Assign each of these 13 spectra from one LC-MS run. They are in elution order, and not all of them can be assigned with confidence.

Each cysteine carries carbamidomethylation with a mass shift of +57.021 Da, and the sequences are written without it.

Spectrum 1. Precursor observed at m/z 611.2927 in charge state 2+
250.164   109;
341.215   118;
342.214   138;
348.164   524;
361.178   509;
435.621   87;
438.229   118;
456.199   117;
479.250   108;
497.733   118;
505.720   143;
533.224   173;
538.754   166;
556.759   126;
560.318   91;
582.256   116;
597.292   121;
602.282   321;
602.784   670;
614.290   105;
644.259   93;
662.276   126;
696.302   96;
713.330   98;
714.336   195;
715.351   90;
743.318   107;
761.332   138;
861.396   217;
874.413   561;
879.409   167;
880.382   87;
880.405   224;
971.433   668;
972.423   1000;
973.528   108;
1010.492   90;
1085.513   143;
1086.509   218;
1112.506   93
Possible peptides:
1. HID[Dehydrated]LVEGDEGR - good, 90%
Calculated monoisotopic mass: 1220.5786 Da; Order not fixed by the main ion series: H1-I2, G7-D8, E9-R11
Annotation: 348.164 (b3); 361.178 (y3); 533.224 (y5); 560.318 (b5); 602.282 (precursor-H2O 2+); 602.784 (precursor-NH3 2+); 644.259 (y6-H2O); 662.276 (y6); 743.318 (y7-H2O); 761.332 (y7); 861.396 (b8); 874.413 (y8); 971.433 (y9); 972.423 (b9-H2O)

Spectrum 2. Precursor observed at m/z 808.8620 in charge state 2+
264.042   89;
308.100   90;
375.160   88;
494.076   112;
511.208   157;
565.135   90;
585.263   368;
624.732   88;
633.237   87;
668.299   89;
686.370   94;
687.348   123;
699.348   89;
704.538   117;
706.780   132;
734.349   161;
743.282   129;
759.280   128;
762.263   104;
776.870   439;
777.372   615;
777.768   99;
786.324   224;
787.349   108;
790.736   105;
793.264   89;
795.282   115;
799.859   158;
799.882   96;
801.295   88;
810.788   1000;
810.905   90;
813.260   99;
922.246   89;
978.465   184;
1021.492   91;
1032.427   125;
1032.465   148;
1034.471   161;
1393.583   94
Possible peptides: unknown

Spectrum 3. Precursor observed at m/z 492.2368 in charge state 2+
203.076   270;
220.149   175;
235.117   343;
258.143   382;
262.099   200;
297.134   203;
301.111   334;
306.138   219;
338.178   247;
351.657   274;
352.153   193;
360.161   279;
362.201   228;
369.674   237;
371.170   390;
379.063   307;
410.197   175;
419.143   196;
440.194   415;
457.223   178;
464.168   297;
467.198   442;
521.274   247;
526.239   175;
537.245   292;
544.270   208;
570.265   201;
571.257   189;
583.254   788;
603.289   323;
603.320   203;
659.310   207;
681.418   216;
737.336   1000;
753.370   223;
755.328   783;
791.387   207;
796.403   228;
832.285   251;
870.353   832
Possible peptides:
1. FVGPGCLPH - tentative, 50%
Annotation: 235.117 (y2-H2O); 526.239 (y4); 583.254 (y5); 737.336 (y7)

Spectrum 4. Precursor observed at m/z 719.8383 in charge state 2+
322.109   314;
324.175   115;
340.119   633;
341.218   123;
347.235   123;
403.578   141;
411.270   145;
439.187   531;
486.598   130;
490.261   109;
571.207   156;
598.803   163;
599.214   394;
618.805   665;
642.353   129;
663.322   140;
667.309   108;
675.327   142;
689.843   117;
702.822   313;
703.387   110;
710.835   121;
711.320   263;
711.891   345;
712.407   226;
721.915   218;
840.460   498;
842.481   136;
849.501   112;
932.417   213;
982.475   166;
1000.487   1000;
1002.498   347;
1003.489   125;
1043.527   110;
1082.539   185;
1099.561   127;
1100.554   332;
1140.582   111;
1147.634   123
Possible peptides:
1. DSHVCGASLLSHR - good, 90%
Calculated monoisotopic mass: 1437.6783 Da; Order not fixed by the main ion series: D1-S2, G6-A7, S8-R13
Annotation: 322.109 (b3-H2O); 340.119 (b3); 439.187 (b4); 599.214 (b5); 618.805 (y11 2+); 710.835 (precursor-H2O 2+); 711.320 (precursor-NH3 2+); 712.407 (y6); 840.460 (y8); 982.475 (y9-H2O); 1000.487 (y9); 1082.539 (y10-NH3); 1099.561 (y10)

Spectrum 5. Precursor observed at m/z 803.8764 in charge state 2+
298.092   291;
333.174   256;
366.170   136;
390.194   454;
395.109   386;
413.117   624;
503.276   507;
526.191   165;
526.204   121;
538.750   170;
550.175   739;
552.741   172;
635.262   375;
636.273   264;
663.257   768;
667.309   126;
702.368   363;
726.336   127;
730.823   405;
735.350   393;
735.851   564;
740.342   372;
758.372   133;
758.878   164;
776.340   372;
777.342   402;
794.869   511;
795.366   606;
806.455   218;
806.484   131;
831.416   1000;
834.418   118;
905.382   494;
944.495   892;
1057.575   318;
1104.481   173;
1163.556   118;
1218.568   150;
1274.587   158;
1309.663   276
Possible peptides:
1. HCDHLIEAQLGGEK - firm, 99%
Calculated monoisotopic mass: 1605.7569 Da; Order not fixed by the main ion series: A8-Q9, G12-E13
Annotation: 298.092 (b2); 333.174 (y3); 366.170 (internal DHL); 390.194 (y4); 395.109 (b3-H2O); 413.117 (b3); 503.276 (y5); 526.204 (internal CDHL); 550.175 (b4); 552.741 (b9 2+); 635.262 (a5); 663.257 (b5); 702.368 (y7); 726.336 (y13-H2O 2+); 730.823 (b13 2+); 735.350 (y13 2+); 735.851 (y13 2+ iso1); 776.340 (b6); 794.869 (precursor-H2O 2+); 795.366 (precursor-NH3 2+); 831.416 (y8); 905.382 (b7); 944.495 (y9); 1057.575 (y10); 1104.481 (b9); 1274.587 (b11); 1309.663 (y12)

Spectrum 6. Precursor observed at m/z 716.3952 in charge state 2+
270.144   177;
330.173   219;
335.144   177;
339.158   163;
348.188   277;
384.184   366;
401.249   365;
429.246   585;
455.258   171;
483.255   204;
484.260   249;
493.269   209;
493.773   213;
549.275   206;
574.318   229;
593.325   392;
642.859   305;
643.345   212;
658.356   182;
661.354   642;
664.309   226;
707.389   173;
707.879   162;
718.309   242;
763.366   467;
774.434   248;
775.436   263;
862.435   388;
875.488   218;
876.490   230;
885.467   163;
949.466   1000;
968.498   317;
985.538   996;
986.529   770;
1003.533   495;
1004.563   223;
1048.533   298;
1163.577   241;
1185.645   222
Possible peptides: no reliable match

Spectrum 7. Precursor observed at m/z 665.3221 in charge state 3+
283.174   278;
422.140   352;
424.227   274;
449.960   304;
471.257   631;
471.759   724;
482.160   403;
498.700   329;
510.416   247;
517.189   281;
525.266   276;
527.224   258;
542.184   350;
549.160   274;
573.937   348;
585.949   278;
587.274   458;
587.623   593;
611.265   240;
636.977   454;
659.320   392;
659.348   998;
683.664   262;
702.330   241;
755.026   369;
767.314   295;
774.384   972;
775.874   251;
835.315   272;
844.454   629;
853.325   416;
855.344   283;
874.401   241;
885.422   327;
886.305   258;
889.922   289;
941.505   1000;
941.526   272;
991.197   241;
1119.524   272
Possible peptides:
1. SFT[Dehydrated]ETMSSLSPGKPWQTK - speculative, 15%
2. S[Dehydrated]FTETMSSLSPGKPWQTK - speculative, 10%
3. SFTE[Dehydrated]TMSSLSPGKPWQTK - speculative, 10%
The doubt is over which residue is modified.
Annotation (best match): 283.174 (internal PGK); 471.257 (y8 2+); 471.759 (y8 2+ iso1); 774.384 (y14 2+); 835.315 (b8-H2O); 844.454 (y7); 853.325 (b8); 941.505 (y8)

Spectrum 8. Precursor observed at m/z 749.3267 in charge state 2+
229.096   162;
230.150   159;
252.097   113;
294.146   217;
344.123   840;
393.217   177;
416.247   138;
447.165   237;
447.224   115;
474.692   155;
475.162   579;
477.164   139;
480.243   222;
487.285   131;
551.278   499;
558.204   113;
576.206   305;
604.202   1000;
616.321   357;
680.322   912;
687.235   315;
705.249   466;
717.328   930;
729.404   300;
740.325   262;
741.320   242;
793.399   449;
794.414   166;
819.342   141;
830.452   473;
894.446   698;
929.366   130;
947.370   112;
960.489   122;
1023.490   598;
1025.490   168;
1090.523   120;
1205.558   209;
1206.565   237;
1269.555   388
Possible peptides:
1. PMDMETIEASVM[Oxidation]K - firm, 99%
Calculated monoisotopic mass: 1496.6561 Da; Order not fixed by the main ion series: P1-M2, S10-V11, M12-K13
Annotation: 229.096 (b2); 294.146 (y2); 344.123 (b3); 416.247 (y4-CH4SO); 447.165 (a4); 475.162 (b4); 480.243 (y4); 487.285 (y5-CH4SO); 551.278 (y5); 576.206 (a5); 604.202 (b5); 616.321 (y6-CH4SO); 680.322 (y6); 687.235 (b6-H2O); 705.249 (b6); 717.328 (precursor-CH4SO 2+); 729.404 (y7-CH4SO); 740.325 (precursor-H2O 2+); 793.399 (y7); 830.452 (y8-CH4SO); 894.446 (y8); 929.366 (b8-H2O); 947.370 (b8); 1023.490 (y9); 1205.558 (y11-CH4SO); 1206.565 (y11-CH4SO iso1); 1269.555 (y11)

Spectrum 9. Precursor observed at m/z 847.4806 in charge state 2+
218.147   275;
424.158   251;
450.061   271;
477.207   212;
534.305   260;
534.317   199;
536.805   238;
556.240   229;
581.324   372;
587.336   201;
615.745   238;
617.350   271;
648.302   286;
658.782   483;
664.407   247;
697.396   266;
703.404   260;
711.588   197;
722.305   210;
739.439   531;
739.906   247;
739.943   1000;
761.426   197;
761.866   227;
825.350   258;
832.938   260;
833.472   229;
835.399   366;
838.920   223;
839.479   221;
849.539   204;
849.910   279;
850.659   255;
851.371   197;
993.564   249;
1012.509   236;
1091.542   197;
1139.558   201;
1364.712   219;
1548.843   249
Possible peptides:
1. AIPVEERRGVELGLR - speculative, 25%
2. SELPIRPVTPAAMLAK - speculative, 20%
The fragments do not clearly separate these candidates.
Annotation (best match): no assignments

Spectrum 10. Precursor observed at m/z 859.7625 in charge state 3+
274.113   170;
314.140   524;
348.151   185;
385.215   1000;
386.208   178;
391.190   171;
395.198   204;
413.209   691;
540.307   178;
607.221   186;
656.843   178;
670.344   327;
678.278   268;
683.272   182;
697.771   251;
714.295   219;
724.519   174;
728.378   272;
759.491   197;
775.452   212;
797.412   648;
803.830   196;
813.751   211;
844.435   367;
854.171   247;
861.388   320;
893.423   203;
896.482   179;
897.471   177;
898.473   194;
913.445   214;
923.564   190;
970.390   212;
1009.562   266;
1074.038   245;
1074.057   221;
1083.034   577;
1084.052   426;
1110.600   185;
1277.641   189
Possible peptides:
1. AGGAGVPAFYTPTGYGTLVQEGGS[Dehydrated]PIK - speculative, 35%
Annotation: 314.140 (b5); 385.215 (a6); 395.198 (b6-H2O); 413.209 (b6); 540.307 (y6); 656.843 (y13-H2O 2+); 728.378 (b9); 797.412 (y8); 896.482 (y9); 1009.562 (y10); 1074.038 (y21-H2O 2+); 1083.034 (y21 2+); 1110.600 (y11)

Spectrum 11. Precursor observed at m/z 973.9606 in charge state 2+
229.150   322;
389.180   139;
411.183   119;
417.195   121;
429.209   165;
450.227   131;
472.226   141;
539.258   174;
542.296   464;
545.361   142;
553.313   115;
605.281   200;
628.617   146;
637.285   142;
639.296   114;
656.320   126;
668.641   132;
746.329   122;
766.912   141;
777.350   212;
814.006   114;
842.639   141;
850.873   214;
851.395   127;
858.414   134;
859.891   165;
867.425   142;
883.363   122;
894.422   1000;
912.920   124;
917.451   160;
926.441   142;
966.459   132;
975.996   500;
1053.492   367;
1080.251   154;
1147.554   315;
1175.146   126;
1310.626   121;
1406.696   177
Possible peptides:
1. EEGSAHLAVPGVYFTCPL - fair, 80%
Annotation: 229.150 (y2); 389.180 (y3); 472.226 (y4-H2O); 637.285 (y5); 777.350 (b8-H2O); 850.873 (b16-H2O 2+); 859.891 (b16 2+); 894.422 (b9); 1053.492 (y9); 1147.554 (b12); 1310.626 (b13)

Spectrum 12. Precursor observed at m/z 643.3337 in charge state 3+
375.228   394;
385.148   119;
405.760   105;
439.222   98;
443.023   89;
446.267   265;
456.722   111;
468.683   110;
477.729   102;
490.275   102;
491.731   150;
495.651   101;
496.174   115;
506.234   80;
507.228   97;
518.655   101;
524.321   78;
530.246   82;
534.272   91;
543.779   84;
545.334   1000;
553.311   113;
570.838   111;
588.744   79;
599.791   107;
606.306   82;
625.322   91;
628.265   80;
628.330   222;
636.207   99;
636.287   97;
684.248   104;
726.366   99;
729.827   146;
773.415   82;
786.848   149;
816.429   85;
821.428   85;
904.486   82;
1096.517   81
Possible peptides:
1. SLHTLFGD[Dehydrated]ELCKVASLR - speculative, 20%
2. SLHTLFGDE[Dehydrated]LCKVASLR - speculative, 15%
The doubt is over which residue is modified.
Annotation (best match): 375.228 (y3); 439.222 (b4); 446.267 (y4); 491.731 (b9 2+); 545.334 (y5); 606.306 (y11-H2O 2+); 816.429 (y7-NH3)

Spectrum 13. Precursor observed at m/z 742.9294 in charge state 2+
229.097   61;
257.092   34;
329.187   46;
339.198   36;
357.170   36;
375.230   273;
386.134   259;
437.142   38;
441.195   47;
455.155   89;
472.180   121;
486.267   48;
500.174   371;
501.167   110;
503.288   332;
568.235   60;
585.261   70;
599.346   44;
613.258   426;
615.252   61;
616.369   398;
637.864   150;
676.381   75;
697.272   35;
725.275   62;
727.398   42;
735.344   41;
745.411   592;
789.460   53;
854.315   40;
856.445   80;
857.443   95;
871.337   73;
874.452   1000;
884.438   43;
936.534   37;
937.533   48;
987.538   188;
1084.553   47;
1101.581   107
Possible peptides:
1. PLPLQFLPLHPGR - tentative, 60%
Annotation: 329.187 (y3); 637.864 (y11 2+); 676.381 (y6); 789.460 (y7); 936.534 (y8)

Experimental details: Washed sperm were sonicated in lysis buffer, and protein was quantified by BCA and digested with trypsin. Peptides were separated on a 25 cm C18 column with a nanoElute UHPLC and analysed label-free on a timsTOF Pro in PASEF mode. Conditions of this sample: organism: Macaca fascicularis; material: sperm. The digest was prepared with trypsin. The instrument used was timsTOF Pro.